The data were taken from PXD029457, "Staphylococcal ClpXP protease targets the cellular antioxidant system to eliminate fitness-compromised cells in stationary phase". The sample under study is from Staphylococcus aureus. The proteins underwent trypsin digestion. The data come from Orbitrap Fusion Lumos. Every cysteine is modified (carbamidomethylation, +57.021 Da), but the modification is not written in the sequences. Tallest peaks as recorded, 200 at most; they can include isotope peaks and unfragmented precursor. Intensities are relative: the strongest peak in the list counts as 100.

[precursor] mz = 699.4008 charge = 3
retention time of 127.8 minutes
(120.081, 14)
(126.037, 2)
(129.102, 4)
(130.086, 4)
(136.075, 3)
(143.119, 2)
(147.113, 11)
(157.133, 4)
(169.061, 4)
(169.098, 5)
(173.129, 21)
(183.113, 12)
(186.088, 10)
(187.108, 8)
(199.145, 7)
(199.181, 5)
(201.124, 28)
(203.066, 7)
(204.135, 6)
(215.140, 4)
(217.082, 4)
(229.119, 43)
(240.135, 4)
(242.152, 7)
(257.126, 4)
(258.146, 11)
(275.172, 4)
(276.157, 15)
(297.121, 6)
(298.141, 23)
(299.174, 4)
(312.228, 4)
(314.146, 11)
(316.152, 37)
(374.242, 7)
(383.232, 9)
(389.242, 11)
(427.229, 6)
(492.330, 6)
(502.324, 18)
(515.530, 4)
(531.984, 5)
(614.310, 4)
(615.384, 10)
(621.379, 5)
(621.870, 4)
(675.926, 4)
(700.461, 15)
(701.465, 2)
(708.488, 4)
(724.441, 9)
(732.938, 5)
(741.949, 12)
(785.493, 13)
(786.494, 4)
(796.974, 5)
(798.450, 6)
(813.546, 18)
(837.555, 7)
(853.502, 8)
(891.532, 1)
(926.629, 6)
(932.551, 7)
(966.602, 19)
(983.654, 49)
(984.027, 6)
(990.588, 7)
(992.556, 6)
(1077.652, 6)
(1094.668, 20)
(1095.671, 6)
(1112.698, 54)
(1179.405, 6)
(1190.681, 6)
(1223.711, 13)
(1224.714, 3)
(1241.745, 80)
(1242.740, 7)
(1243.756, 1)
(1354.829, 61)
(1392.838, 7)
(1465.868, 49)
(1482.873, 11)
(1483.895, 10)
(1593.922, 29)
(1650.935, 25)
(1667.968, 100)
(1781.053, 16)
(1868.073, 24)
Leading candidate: no reliable match